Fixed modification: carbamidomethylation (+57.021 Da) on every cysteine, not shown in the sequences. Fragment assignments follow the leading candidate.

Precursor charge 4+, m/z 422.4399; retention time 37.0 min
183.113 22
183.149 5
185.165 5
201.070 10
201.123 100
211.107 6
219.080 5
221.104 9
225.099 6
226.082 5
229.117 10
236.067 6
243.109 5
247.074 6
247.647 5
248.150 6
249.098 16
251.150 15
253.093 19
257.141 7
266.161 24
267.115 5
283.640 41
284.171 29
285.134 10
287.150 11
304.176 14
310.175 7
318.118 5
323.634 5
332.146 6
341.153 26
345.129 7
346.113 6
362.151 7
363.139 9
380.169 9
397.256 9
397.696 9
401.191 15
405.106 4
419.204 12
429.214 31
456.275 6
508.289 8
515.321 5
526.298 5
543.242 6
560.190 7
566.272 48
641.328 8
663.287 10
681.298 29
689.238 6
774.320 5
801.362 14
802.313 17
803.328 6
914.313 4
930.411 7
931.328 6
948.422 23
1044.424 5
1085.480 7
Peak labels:
  219.080 a2
  247.074 b2
  266.161 y2-18
  284.171 y2
  397.256 y3
  508.289 y4-18
  526.298 y4
  543.242 y8^2+
  641.328 y5
  801.362 y6
  930.411 y7-18
  948.422 y7
  1085.480 y8
Possible sequences: {"MDLNQHFCDELHK": 0.99}
Modified residues: only the fixed ones; Chemical formula: C71H107N21O23S2; Observed mass: 1685.730 Da

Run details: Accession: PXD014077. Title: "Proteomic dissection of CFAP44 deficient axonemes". In terms of species, the sample is from Leishmania mexicana MHOM/GT/2001/U1103. Recorded for this sample: strain: MHOM/GT/2001/U1103 Cas9 T7; material: flagellar skeletons (axonemes) of promastigotes; genotype: parental (Cas9 T7); extract: detergent- and salt-insoluble flagellar skeleton fraction. For digestion, trypsin was used. The spectra come from Q Exactive, and fragmentation was by HCD.